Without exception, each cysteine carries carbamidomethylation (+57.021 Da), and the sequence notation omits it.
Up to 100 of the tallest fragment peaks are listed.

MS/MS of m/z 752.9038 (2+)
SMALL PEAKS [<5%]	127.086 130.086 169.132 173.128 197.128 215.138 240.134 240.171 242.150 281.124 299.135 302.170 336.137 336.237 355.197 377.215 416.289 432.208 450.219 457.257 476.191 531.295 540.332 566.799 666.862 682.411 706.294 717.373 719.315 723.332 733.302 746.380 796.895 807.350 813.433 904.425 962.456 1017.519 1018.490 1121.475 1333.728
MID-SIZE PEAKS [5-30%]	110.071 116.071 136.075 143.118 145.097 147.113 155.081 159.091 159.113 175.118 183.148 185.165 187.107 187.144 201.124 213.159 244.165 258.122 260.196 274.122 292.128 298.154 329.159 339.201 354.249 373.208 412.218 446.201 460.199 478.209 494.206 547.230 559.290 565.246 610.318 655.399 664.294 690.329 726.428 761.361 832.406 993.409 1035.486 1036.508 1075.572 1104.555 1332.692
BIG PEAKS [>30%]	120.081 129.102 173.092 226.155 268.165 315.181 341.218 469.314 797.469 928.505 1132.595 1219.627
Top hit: ATISGFMAAWKPKP (confidence 99%)
Molecular formula: C71H109N17O17S
Precursor mass error: +1.5 ppm
Explained intensity: 66%
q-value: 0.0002
Protein: ATP synthase alpha subunit C-terminal domain-containing protein (DPMN_112918, A0A9D4KHR7)
Protein positions: 64-77
Residues the ladder does not order: none
Ions assigned: y1 116.071, imm. F 120.081, a2 145.097, b2-H2O 155.081, imm. W 159.091, b2 173.092, int IS-CO 173.128, int TI-CO 187.144, int TI-H2O 197.128, int IS 201.124, int TI 215.138, y2-H2O 226.155, y2 244.165, int AW 258.122, b3-H2O 268.165, int MAA 274.122, int SGF 292.128, int TIS 302.170, int WK 315.181, int AAW 329.159, int GFM 336.137, y3 341.218, int KPK 354.249, b4-H2O 355.197, b4 373.208, b5-H2O 412.218, int AAWK 457.257, int MAAW 460.199, y4 469.314, int WKPK 540.332, b6-H2O 559.290, y10++ 566.799, y11++ 610.318, y5 655.399, y12++ 666.862, b7-H2O 690.329, y13++ 717.373, y6 726.428, b8-H2O 761.361, y7 797.469, b9-H2O 832.406, y8 928.505, b10-H2O 1018.490, b10 1036.508, y9 1075.572, y10 1132.595, y11 1219.627, y12 1332.692

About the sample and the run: Species: Dreissena polymorpha. Digest: trypsin. Acquisition instrument: Q Exactive.